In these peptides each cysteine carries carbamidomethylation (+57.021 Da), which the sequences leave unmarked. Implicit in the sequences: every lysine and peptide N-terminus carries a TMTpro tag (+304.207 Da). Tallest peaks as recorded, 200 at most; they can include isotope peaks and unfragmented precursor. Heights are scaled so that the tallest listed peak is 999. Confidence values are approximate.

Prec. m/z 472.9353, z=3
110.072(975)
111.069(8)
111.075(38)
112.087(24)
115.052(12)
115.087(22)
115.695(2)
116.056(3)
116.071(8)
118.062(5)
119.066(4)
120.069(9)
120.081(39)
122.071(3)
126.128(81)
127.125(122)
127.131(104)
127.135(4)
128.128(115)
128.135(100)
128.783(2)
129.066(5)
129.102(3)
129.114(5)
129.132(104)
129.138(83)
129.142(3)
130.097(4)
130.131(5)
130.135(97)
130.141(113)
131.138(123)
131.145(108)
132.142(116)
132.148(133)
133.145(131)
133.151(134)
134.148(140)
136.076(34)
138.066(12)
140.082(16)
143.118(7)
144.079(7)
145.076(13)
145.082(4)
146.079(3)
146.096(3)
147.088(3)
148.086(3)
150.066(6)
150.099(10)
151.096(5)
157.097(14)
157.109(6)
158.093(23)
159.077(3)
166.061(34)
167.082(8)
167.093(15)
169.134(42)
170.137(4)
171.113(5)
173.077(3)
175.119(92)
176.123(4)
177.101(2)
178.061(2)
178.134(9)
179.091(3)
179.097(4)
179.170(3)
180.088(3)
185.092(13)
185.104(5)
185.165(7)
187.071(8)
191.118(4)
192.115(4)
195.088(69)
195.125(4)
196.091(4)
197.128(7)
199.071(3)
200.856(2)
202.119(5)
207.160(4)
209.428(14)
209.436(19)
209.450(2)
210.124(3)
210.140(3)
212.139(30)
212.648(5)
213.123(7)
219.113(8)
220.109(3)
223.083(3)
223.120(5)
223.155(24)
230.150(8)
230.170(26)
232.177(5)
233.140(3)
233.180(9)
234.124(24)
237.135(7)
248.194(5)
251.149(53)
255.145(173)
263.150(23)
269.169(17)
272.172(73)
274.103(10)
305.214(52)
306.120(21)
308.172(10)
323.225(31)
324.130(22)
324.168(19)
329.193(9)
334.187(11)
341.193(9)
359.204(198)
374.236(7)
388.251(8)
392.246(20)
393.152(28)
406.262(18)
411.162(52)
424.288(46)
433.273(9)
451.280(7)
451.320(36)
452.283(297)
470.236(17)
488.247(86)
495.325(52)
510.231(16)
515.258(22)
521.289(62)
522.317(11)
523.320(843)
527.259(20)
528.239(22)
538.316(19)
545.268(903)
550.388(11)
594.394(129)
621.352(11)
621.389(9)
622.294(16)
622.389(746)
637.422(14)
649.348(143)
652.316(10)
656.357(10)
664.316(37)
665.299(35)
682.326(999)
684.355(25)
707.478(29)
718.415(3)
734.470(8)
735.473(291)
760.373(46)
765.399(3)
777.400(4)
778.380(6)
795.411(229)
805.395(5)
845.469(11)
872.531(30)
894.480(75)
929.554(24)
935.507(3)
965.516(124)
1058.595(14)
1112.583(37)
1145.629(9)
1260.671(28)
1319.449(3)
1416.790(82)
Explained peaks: Imm-H (110.072) | Imm-H isotope (111.075) | Imm-R-NH3 (112.087) | Imm-F (120.081) | reporter (126.128) | reporter (127.125) | reporter (127.131) | reporter (127.135) | reporter (128.128) | reporter (128.135) | Imm-R (129.114) | reporter (129.132) | reporter (129.138) | reporter (129.142) | reporter (130.131) | reporter (130.135) | reporter (130.141) | reporter (131.138) | reporter (131.145) | reporter (132.142) | reporter (132.148) | reporter (133.145) | reporter (133.151) | reporter (134.148) | int(AV-CO) (143.118) | int(SP-CO) (157.097) | y1-H2O (157.109) | y1-NH3 (158.093) | int(GE-CO) (159.077) | int(SP-H2O) (167.082) | int(HG-CO) (167.093) | int(AV) (171.113) | y1 (175.119) | y1 isotope (176.123) | int(SP) (185.092) | int(GE) (187.071) | int(HG) (195.088) | int(HG) isotope (196.091) | int(LH-CO) (223.155) | int(LH) (251.149) | y2-NH3 (255.145) | y2 (272.172) | int(GES) (274.103) | tag ion (305.214) | int(HGE-H2O) (306.120) | int(LHG) (308.172) | int(HGE) (324.130) | y3-H2O (341.193) | y3 (359.204) | int(HGES) (411.162) | a1 (424.288) | b1 (452.283) | y4-H2O (470.236) | y4 (488.247) | a2 (495.325) | b2 (523.320) | y5-H2O (527.259) | y5-NH3 (528.239) | y5 (545.268) | a3 (594.394) | b3 (622.389) | y6-H2O (664.316) | y6-NH3 (665.299) | y6 (682.326) | a4 (707.478) | b4 (735.473) | y7-H2O (777.400) | y7-NH3 (778.380) | y7 (795.411) | b5 (872.531) | y8 (894.480) | b6 (929.554) | y9 (965.516) | b7 (1058.595) | b8 (1145.629) | precursor (1416.790)
Matches: {"FAVLHGESPR": "99%"}
Calculated mass: 1415.7846 Da
Precursor mass error: -0.4 ppm
Explained intensity: 87%
Source protein: Eukaryotic translation initiation factor 3 subunit B (EIF3B, A0A9F5N6H5)
Position in protein: 340-349
Observed mass: 1415.784 Da
Order taken from the database: none

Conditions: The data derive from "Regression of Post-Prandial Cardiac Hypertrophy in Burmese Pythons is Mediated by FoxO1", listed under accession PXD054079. In terms of species, the sample is from Python bivittatus. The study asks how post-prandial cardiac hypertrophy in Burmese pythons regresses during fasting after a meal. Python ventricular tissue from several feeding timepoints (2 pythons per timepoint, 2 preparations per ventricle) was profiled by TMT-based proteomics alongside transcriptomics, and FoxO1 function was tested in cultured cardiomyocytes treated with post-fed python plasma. Conditions of this sample: material: heart ventricle tissue; mixed: pooled feeding timepoints (TMT multiplex). The protein sample was treated with trypsin for digestion. The mass spectrometer was Q Exactive HF-X. Where isotope peaks gave a fragment's charge, it was converted to its singly charged m/z.